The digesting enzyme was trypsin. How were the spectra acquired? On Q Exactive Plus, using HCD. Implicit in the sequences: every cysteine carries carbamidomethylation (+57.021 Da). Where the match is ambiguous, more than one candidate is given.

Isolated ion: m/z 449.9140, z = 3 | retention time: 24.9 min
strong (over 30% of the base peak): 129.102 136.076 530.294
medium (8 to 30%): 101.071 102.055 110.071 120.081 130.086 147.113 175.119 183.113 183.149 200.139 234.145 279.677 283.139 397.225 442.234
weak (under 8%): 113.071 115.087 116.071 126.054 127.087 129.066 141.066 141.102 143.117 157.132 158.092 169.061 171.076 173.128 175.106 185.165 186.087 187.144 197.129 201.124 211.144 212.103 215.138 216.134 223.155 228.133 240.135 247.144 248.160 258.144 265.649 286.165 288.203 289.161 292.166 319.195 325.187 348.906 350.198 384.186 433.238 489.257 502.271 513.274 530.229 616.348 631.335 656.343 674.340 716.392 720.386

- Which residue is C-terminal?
  Lysine (K)

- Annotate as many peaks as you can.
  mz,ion
147.113,y1 +K
248.160,y2 +T
319.195,y3 +A
433.238,y4 +N
530.294,y5 +P
265.649,y5²⁺
631.335,y6 +T
292.166,b2 +YK
616.348,b5 +PLN
129.102,y1-H2O
130.086,y1-NH3
116.071,y2-NH3²⁺
513.274,y5-NH3
350.198,b6-H2O²⁺
283.139,PNA internal
325.187,PLN internal
384.186,TPNA internal
136.076,imm(Y)

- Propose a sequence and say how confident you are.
  * YKPLNTTPNATK, 99%